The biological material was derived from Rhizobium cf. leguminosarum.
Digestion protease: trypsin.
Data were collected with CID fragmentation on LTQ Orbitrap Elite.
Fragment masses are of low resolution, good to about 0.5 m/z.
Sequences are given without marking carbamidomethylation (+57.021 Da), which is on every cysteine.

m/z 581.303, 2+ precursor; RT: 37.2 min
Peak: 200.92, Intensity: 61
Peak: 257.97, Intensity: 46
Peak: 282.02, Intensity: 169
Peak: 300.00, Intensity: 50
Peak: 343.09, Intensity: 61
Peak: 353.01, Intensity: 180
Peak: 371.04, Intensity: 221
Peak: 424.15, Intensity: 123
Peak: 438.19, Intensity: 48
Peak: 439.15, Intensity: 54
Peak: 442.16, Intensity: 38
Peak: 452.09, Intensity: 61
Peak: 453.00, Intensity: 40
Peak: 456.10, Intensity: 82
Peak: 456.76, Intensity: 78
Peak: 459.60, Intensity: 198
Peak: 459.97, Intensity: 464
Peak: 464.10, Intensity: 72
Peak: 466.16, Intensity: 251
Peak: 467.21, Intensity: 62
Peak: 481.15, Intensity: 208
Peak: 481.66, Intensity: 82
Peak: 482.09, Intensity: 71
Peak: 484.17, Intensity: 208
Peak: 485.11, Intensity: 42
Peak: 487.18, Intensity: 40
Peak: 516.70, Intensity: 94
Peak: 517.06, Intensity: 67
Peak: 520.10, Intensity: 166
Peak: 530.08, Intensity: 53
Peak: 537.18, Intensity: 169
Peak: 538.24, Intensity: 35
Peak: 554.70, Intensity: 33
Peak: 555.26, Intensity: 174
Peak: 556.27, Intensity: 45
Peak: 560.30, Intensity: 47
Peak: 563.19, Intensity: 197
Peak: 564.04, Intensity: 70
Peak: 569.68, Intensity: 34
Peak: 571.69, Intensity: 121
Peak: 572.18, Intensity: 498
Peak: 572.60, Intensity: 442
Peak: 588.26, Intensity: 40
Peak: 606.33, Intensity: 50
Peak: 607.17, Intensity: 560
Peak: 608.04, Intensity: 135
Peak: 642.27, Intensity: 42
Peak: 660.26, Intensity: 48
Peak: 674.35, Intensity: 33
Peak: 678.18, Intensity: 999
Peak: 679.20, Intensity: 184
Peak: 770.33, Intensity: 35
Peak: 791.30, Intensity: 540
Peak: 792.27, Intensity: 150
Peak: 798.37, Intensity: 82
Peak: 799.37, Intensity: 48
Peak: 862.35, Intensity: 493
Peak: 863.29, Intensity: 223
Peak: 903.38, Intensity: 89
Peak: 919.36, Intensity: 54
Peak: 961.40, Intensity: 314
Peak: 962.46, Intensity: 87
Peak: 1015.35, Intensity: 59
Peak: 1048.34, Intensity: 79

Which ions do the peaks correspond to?
y4 520.10
y5 +S 607.17
y6 +A 678.18
y7 +L 791.30
y8 +A 862.35
y9 +V 961.40
y9++ 481.15
y10 +S 1048.34
b2 +LS 200.92
b3 +V 300.00
b4 +A 371.04
b5 +L 484.17
b6 +A 555.26
b7 +S 642.27
b10 +DEE 1015.35
y2-H2O 257.97
y6-H2O 660.26
b3-H2O 282.02
b4-H2O 353.01
b5-H2O 466.16
b6-H2O 537.18
a4 343.09
precursor-H2O++ 572.18
b5-H2O isotope 467.21
b5 isotope 485.11
b6-H2O isotope 538.24
b6 isotope 556.27
y5 isotope 608.04
y6 isotope 679.20
y7 isotope 792.27
y8 isotope 863.29
y9 isotope 962.46

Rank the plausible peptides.
- LSVALASDEEK [almost certain, 99%]